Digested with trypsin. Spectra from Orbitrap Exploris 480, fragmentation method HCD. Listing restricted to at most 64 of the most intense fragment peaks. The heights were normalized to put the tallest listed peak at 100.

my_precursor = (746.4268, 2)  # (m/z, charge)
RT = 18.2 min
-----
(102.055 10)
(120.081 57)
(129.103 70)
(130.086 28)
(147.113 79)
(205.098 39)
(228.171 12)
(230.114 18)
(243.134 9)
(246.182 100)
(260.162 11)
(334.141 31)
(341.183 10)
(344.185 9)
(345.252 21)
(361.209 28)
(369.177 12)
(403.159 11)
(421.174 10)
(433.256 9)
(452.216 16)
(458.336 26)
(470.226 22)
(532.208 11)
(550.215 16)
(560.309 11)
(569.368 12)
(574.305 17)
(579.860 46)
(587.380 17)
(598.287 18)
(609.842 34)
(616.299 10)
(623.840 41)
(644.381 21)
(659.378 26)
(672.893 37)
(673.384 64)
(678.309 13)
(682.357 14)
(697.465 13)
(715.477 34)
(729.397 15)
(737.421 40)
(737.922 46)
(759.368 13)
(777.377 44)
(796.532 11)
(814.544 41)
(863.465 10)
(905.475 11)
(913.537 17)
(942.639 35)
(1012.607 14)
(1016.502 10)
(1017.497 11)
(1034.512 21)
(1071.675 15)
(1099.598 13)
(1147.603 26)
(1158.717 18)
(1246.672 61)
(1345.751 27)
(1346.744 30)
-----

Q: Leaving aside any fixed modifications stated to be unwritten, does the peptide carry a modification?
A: No, none to report.

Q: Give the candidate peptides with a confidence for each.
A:
- FGESEKVKELVVK (confidence 99%)

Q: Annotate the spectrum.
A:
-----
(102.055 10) Imm-E
(120.081 57) Imm-F
(129.103 70) y1-H2O+
(130.086 28) y1-NH3+
(147.113 79) y1+
(205.098 39) b2+
(228.171 12) y2-H2O+
(230.114 18) unknown
(243.134 9) int. EL
(246.182 100) y2+
(260.162 11) unknown
(334.141 31) b3+
(341.183 10) unknown
(344.185 9) unknown
(345.252 21) y3+
(361.209 28) unknown
(369.177 12) unknown
(403.159 11) b4-H2O+
(421.174 10) b4+
(433.256 9) unknown
(452.216 16) unknown
(458.336 26) y4+
(470.226 22) unknown
(532.208 11) b5-H2O+
(550.215 16) b5+
(560.309 11) unknown
(569.368 12) y5-H2O+
(574.305 17) b10++
(579.860 46) y10++
(587.380 17) y5+
(598.287 18) unknown
(609.842 34) unknown
(616.299 10) unknown
(623.840 41) b11++
(644.381 21) y11++
(659.378 26) unknown
(672.893 37) y12++
(673.384 64) unknown
(678.309 13) b6+
(682.357 14) unknown
(697.465 13) y6-H2O+
(715.477 34) y6+
(729.397 15) unknown
(737.421 40) precursor-H2O++
(737.922 46) precursor-H2O++ M+1
(759.368 13) b7-H2O+
(777.377 44) b7+
(796.532 11) y7-H2O+
(814.544 41) y7+
(863.465 10) unknown
(905.475 11) b8+
(913.537 17) unknown
(942.639 35) y8+
(1012.607 14) unknown
(1016.502 10) b9-H2O+
(1017.497 11) b9-NH3+
(1034.512 21) b9+
(1071.675 15) y9+
(1099.598 13) unknown
(1147.603 26) b10+
(1158.717 18) y10+
(1246.672 61) b11+
(1345.751 27) b12+
(1346.744 30) b12+ M+1
-----

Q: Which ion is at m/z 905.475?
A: The peak at m/z 905.475 belongs to b8+, i.e. the first 8 residues (FGESEKVK), charge 1+.

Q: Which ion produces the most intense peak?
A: m/z 246.182 is y2+: the last 2 residues (VK), charge 1+.

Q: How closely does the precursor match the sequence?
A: The expected m/z is 746.4245, making the error +3.1 ppm.